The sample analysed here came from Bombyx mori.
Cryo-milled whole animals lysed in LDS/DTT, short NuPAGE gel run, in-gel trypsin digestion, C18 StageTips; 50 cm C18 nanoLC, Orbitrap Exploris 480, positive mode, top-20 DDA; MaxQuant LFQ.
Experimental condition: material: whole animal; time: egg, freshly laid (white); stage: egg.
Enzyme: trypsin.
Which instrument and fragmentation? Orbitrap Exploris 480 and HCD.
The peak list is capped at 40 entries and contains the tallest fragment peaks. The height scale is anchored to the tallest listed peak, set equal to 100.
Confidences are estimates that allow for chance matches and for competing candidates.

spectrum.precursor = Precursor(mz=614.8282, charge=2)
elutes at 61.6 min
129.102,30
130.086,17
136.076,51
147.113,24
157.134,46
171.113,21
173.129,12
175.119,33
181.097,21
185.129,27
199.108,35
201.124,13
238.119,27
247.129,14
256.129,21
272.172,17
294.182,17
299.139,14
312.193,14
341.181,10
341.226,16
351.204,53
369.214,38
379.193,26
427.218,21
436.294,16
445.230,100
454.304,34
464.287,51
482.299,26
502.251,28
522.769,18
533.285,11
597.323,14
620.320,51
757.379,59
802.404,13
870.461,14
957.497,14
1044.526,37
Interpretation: ALSSLHSMLNR
Assignment confidence: almost certain
PTMs: none
Molecular formula: C51H89N17O16S
Calculated monoisotopic mass: 1227.6394 Da
Bond coverage: 7 of 10
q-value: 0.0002
Fragment annotation: 157.134 [a(2)], 175.119 [y(1)], 185.129 [b(2)], 341.181 [b(4)-H2O], 379.193 [y(6)++], 427.218 [y(7)-NH3++], 522.769 [y(9)++], 533.285 [y(4)], 620.320 [y(5)], 757.379 [y(6)], 870.461 [y(7)], 957.497 [y(8)], 1044.526 [y(9)]